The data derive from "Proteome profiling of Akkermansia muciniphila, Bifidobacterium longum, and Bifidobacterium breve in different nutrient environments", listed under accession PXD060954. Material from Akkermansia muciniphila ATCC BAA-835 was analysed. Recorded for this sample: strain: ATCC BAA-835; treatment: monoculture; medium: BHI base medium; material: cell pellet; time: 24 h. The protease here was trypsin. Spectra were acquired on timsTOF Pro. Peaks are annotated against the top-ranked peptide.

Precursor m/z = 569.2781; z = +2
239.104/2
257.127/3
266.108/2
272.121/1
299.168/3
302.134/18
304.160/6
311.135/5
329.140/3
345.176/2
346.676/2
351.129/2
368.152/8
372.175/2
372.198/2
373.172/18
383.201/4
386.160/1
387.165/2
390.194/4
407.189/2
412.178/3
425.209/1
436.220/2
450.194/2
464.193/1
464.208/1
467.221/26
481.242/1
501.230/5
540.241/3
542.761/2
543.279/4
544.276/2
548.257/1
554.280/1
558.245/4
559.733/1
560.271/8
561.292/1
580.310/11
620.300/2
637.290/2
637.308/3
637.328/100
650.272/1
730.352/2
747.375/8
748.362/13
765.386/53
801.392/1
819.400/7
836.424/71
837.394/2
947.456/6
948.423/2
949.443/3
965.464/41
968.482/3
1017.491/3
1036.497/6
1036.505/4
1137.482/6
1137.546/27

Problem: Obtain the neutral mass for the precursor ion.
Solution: Computed: 1136.542 Da. Method: (m/z − 1.00728) × 2.

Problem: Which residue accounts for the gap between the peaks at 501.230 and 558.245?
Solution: Observed 57.015, residue mass 57.021, matched to glycine (G).

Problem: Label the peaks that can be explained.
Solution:
| m/z | ion |
|---|---|
| 272.121 | internal-AEA |
| 299.168 | internal-QGL |
| 302.134 | b3 |
| 304.160 | y2 |
| 345.176 | a4 |
| 373.172 | b4 |
| 383.201 | y6(2+) |
| 450.194 | y3-NH3 |
| 467.221 | y3 |
| 501.230 | b5 |
| 540.241 | b6-H2O |
| 558.245 | b6 |
| 560.271 | precursor-H2O(2+) |
| 580.310 | y4 |
| 620.300 | y5-NH3 |
| 637.328 | y5 |
| 747.375 | y6-H2O |
| 748.362 | y6-NH3 |
| 765.386 | y6 |
| 819.400 | y7-NH3 |
| 836.424 | y7 |
| 947.456 | y8-H2O |
| 965.464 | y8 |
| 1036.505 | y9 |
| 1137.546 | precursor |

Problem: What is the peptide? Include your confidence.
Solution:
* TAEAQGLYER - secure

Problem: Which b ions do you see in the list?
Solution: b3, b4, b5 and b6.

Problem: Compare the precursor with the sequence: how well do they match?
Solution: By calculation the m/z is 569.2804, which means an error of -4.0 ppm.